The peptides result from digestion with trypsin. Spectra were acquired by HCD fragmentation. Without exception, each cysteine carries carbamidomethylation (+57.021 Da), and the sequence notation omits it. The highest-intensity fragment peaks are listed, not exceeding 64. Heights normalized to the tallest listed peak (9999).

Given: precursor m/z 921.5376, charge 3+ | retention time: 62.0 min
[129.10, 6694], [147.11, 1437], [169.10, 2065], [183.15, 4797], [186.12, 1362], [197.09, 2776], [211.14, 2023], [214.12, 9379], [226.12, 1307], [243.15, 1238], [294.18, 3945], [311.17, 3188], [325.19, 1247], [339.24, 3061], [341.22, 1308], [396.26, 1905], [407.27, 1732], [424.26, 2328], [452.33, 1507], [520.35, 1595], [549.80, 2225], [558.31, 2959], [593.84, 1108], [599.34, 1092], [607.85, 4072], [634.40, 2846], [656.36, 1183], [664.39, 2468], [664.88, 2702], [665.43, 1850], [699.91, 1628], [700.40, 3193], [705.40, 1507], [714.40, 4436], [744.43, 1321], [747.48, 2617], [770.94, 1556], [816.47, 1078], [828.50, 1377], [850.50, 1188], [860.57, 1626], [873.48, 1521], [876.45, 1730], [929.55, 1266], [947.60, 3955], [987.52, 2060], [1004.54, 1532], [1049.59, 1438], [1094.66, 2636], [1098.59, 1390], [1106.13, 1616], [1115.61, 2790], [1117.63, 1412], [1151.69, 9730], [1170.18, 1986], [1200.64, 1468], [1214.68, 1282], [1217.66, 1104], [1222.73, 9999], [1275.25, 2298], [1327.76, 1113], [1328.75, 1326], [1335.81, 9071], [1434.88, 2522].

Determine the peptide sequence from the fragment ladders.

The precursor's neutral mass is 2761.591 Da, given m/z 921.5376 and charge 3+.

Reading from the C-terminal end, the y series starts at water plus a proton (19.018):
y1 147.11: +128.09 = K
y2 294.18: +147.07 = F
y3 407.27: +113.09 = L/I
y4 520.35: +113.08 = L/I
y5 634.40: +114.05 = N
y6 747.48: +113.08 = L/I
y7 860.57: +113.09 = L/I
y8 947.60: +87.03 = S
y9 1094.66: +147.06 = F
y10 1151.69: +57.03 = G
y11 1222.73: +71.04 = A
y12 1335.81: +113.08 = L/I
y13 1434.88: +99.07 = V
MH+ - last y ion: 1327.72 = a gap, left open

b ladder (N-terminus first), start = proton (1.007):
b2 214.12: +213.11 = possibly G + R, or N + V
b3 311.17: +97.05 = P
b4 424.26: +113.09 = L/I
b6 665.43: +241.17 = possibly K + L/I
b7 828.50: +163.07 = Y
b? 1200.64: +372.14 = perhaps W + W

Given the precursor mass, the b ion at 1200.64 and the y ion at 1434.88 break bonds that are 128.09 apart: K

Result: (213.11 Da)PL(241.17 Da)Y(372.14 Da)KVLAGFSLLNLLFK, incomplete where a mass is shown. L stands for leucine or isoleucine, which have the same mass.

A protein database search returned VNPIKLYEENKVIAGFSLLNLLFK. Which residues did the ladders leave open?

VN weighs 213.111, for the gap of 213.11.
KL weighs 241.179, for the gap of 241.17.
EEN weighs 372.128, for the gap of 372.14.
The peptide's calculated mass is 2761.578 Da.

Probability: 99%
Fragment ions: {"147.11": "y1+", "294.18": "y2+", "407.27": "y3+", "520.35": "y4+", "634.40": "y5+", "747.48": "y6+", "860.57": "y7+", "947.60": "y8+", "1094.66": "y9+", "1151.69": "y10+", "1222.73": "y11+", "1335.81": "y12+", "1434.88": "y13+", "1049.59": "y18++", "1106.13": "y19++", "1170.18": "y20++", "1275.25": "y22++", "850.50": "y22+++", "214.12": "b2+", "311.17": "b3+", "424.26": "b4+", "665.43": "b6+", "828.50": "b7+", "1200.64": "b10+", "714.40": "b12++", "770.94": "b13++", "129.10": "y1-H2O+", "197.09": "b2-NH3+", "656.36": "b11-NH3++", "705.40": "b12-H2O++", "186.12": "a2+", "396.26": "a4+", "183.15": "int. PI-CO", "211.14": "int. PI", "243.15": "int. NK", "325.19": "int. NPI", "339.24": "int. PIK", "341.22": "int. LLN", "452.33": "int. PIKL", "744.43": "int. PIKLYE"}